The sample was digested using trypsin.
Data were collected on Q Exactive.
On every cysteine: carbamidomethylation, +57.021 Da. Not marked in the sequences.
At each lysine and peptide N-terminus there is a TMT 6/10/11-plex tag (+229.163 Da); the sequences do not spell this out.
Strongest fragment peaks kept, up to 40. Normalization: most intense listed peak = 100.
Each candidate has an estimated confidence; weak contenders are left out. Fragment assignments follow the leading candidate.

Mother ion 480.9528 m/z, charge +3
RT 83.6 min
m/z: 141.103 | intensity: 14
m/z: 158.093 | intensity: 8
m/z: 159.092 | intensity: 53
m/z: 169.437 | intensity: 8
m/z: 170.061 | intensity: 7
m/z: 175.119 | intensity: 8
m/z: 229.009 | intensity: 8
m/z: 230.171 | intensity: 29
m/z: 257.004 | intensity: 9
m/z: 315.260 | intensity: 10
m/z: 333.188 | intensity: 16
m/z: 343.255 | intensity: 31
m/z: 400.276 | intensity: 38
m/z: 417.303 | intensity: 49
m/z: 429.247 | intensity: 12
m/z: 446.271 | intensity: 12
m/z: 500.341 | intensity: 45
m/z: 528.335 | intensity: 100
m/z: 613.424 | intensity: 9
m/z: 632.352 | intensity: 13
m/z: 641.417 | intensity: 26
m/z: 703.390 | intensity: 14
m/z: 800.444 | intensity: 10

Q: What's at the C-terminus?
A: Arginine, i.e. R.

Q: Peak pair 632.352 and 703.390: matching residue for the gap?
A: The gap equals 71.038 and corresponds to alanine (A), which has a residue mass of 71.037.

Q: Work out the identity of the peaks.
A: 158.09 [y(1)-NH3], 159.09 [imm W], 175.12 [y(1)], 230.17 [tag ion], 315.26 [a(1)], 333.19 [y(3)], 343.26 [b(1)], 400.28 [b(2)], 429.25 [y(4)-NH3], 446.27 [y(4)], 500.34 [a(3)], 528.34 [b(3)], 613.42 [a(4)], 632.35 [y(5)], 641.42 [b(4)], 703.39 [y(6)], 800.44 [y(7)]

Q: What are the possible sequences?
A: LGQLPAWLGTR (confident, 99%)

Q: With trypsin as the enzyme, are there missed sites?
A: There are none.

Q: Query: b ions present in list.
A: b1, b2, b3 and b4.